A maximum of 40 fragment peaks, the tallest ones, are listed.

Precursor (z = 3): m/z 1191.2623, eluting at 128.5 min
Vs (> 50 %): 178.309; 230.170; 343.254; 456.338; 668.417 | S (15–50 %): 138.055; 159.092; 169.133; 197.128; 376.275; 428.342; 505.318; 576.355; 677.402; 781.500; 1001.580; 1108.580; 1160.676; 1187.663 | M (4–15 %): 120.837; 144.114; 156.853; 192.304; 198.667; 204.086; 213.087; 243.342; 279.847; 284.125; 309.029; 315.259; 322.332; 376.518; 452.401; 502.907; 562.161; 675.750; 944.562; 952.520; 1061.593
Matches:
#1 (+229.16)-LLPDIYGWPVASDNWDQTYGTSWTAEK(+229.16): 0.90
Mods: a TMT 6/10/11-plex tag on the N-terminus and a TMT 6/10/11-plex tag on K27
Calculated mass: 3570.7713 Da
Matched intensity: 70%
Bonds covered: 12 of 26
Species: Mus musculus
Neutral mass: 3570.765 Da
Marked peaks: 159.092 (imm. W); 169.133 (internal PV-CO); 197.128 (internal PV); 213.087 (internal PD); 230.170 (whole tag); 315.259 (a1); 343.254 (b1); 376.275 (y1); 428.342 (a2); 456.338 (b2); 505.318 (y2); 576.355 (y3); 668.417 (b4); 677.402 (y4); 781.500 (b5); 944.562 (b6); 1001.580 (b7); 1108.580 (y8); 1187.663 (b8)

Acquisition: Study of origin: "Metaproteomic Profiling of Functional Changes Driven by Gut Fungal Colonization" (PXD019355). The sample analysed here came from Mus musculus. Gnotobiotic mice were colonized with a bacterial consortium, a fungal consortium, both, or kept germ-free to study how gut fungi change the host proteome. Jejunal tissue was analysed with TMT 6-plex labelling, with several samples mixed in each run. Recorded for this sample: material: jejunal tissue. The proteins had been digested by trypsin. For these measurements the instrument was Orbitrap Fusion Lumos and fragmentation was done by HCD.